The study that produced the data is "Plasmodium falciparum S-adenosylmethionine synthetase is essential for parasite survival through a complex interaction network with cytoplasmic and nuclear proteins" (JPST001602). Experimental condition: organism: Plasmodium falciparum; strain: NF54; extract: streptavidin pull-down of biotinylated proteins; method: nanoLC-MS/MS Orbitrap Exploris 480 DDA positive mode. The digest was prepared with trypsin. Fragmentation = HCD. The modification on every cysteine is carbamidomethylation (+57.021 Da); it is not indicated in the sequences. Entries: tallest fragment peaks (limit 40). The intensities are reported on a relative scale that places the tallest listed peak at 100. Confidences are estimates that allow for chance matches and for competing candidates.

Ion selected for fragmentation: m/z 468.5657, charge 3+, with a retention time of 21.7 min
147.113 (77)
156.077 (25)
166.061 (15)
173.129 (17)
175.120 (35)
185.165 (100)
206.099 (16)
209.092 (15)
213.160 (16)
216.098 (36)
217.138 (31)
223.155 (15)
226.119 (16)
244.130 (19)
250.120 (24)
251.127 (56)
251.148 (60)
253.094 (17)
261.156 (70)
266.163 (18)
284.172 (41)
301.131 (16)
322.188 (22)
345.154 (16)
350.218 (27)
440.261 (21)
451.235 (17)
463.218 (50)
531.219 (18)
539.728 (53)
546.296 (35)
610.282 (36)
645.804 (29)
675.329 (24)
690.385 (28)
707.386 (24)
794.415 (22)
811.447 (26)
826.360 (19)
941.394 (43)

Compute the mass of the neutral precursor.
A neutral mass of 1402.675 Da follows from (m/z − 1.00728) × 3.

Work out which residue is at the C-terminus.
It is lysine (K).

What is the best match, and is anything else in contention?
IVLHN[Deamidated]SEFSDNK 0.99

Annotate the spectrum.
m/z 147.113: y1
m/z 185.165: a2
m/z 213.160: b2
m/z 244.130: y2-NH3
m/z 253.094: internal-HN[Deamidated]
m/z 261.156: y2
m/z 350.218: internal-VLH
m/z 463.218: y4
m/z 531.219: y9-NH3++
m/z 539.728: y9++
m/z 610.282: y5
m/z 645.804: y11++
m/z 794.415: b7
m/z 826.360: y7
m/z 941.394: y8

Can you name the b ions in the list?
b2 and b7.

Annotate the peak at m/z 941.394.
For m/z 941.394, the assignment is y8: the last 8 residues (NSEFSDNK), charge 1+.